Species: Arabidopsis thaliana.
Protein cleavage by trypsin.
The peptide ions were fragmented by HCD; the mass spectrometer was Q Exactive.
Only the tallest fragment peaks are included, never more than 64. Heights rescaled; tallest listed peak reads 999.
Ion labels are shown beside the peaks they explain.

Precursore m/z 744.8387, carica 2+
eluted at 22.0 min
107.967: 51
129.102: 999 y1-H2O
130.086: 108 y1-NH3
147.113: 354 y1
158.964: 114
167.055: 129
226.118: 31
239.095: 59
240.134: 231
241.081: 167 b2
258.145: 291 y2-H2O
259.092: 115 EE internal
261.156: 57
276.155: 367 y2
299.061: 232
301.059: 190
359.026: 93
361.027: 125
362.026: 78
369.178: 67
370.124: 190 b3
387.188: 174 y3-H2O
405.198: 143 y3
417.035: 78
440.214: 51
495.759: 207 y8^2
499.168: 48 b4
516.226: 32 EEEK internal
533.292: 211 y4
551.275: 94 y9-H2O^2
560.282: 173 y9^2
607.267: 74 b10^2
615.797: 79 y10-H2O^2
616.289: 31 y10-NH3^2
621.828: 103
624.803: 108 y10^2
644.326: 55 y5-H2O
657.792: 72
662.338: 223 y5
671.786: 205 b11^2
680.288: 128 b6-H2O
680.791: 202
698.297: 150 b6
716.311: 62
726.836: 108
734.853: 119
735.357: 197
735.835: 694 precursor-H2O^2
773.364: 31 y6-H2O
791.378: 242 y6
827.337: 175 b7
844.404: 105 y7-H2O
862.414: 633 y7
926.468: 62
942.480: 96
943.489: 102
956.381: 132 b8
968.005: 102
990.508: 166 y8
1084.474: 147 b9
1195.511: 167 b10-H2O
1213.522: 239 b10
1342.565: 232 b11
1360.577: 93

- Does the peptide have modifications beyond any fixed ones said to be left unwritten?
  Yes, list cyclisation to pyroglutamate on the N-terminus.

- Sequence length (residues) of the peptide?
  12 residues in total.

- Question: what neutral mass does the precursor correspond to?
  1487.663 Da, i.e. (m/z − 1.00728) × 2.

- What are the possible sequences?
  (-17.03)-QEEEKAEEKEEK [near certain, 99%]

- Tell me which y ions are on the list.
  y1, y2, y3, y4, y5, y6, y7, y8, y9 and y10.

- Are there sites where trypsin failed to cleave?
  2 missed, following K5 and K9.